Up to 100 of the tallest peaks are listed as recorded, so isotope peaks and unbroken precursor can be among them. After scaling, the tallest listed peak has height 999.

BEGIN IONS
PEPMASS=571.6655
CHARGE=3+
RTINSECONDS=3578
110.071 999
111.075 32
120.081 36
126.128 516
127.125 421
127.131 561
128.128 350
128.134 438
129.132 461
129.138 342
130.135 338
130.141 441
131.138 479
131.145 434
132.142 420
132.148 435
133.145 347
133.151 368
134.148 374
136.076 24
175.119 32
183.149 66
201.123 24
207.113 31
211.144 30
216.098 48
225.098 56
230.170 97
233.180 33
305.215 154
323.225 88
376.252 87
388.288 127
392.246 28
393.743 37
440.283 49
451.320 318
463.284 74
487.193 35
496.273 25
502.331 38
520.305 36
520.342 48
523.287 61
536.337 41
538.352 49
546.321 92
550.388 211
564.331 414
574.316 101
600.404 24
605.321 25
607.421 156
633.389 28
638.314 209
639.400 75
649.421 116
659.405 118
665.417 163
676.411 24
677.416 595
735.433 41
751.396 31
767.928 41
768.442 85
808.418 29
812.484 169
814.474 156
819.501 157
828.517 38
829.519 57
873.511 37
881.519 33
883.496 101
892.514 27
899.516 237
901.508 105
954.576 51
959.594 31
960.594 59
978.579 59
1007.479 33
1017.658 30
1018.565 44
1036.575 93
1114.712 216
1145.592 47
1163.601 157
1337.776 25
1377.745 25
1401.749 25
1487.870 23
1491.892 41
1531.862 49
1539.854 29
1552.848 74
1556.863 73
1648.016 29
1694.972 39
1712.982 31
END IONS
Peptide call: [TMTpro]-SATLHSFDVK[TMTpro] (99%)
Matched intensity: 78%
Bond coverage: 9 of 9
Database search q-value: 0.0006
Protein: ATP-dependent RNA helicase DDX1 (Ddx1, Q641Y8)
Species: Rattus norvegicus
Termini: one end was not made by the enzyme
Peak assignments:
  110.071 Imm-H
  111.075 Imm-H isotope
  120.081 Imm-F
  126.128 reporter ion
  127.125 reporter ion
  127.131 reporter ion
  128.128 reporter ion
  128.134 reporter ion
  129.132 reporter ion
  129.138 reporter ion
  130.135 reporter ion
  130.141 reporter ion
  131.138 reporter ion
  131.145 reporter ion
  132.142 reporter ion
  132.148 reporter ion
  133.145 reporter ion
  133.151 reporter ion
  134.148 reporter ion
  225.098 internal HS
  305.215 whole tag
  392.246 b1
  451.320 y1
  463.284 b2
  487.193 internal HSFD
  536.337 a3
  546.321 b3-H2O
  550.388 y2
  564.331 b3
  649.421 a4
  659.405 b4-H2O
  665.417 y3
  677.416 b4
  812.484 y4
  814.474 b5
  873.511 a6
  883.496 b6-H2O
  899.516 y5
  901.508 b6
  1018.565 y6-H2O
  1036.575 y6
  1145.592 b8-H2O
  1163.601 b8
  1712.982 precursor

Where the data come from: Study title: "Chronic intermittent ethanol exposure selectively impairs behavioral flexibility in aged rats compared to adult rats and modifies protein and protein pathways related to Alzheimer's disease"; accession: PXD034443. This one is from Rattus norvegicus. The sample: material: hippocampus; time: young adult (8 weeks old at start); tmt mix: ethanol gavage and water gavage rats; fraction: 7. Protein cleavage by trypsin. Instrument = Q Exactive HF.